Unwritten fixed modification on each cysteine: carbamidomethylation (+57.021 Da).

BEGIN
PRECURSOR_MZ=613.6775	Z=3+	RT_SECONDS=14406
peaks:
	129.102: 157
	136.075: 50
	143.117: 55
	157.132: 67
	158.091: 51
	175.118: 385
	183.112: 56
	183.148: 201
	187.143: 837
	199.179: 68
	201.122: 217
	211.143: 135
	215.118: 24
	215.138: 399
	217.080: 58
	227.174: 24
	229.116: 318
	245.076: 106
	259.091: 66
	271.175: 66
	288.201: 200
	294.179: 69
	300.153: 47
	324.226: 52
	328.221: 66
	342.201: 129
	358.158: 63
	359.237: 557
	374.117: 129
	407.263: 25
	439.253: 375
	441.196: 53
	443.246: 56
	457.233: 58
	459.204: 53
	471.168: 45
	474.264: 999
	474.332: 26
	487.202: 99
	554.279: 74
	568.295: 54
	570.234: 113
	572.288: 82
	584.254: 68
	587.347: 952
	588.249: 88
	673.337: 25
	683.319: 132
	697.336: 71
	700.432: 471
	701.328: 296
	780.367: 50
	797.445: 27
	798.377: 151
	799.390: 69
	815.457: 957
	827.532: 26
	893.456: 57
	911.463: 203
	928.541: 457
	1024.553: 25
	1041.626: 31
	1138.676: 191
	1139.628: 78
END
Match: TLIDEEPLLDLLDAIR
Certainty: almost certain, 99%
Elemental formula: C82H139N19O28 | Calculated mass: 1838.0037 Da | Precursor mass error: +3.8 ppm | Backbone bonds with an ion: 14 of 15 | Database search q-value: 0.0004 | Measured neutral mass: 1838.011 Da
Fragment matches:
y4 474.264
y7 815.457
y5 587.347
a2 187.143
y3 359.237
y6 700.432
y8 928.541
b2 215.138
y1 175.118
int PLLD 439.253
int ID 229.116
b6 701.328
int ID-CO 201.122
b8 911.463
int PL-CO 183.148
y2 288.201
y10 1138.676
b7 798.377
int PL 211.143
b6-H2O 683.319
int LID 342.201
int DEE 374.117
int DE 245.076
int IDEE 487.202
b5 572.288
b5-H2O 554.279
y5++ 294.179
int LI-CO 199.179
y2-NH3 271.175
b3 328.221
int EE 259.091
int IDE 358.158
int DE-CO 217.080
y4-NH3 457.233
b8-H2O 893.456
b4 443.246
int PLL 324.226
y1-NH3 158.091
b7-H2O 780.367
int LDA 300.153
int DEEP 471.168
y9 1041.626
y7-H2O 797.445
a6 673.337
b9 1024.553
int LI 227.174

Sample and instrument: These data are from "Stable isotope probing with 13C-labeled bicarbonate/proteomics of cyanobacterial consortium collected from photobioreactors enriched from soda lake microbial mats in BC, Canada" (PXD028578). Biological source: Phormidium sp. OSCR. The sample: material: cell pellet; treatment: 13C-bicarbonate (2% 13C); setting: stirred photobioreactor, 16:8 h light:dark. The peptides result from digestion with trypsin. Instrument: Q Exactive (fragmentation by HCD).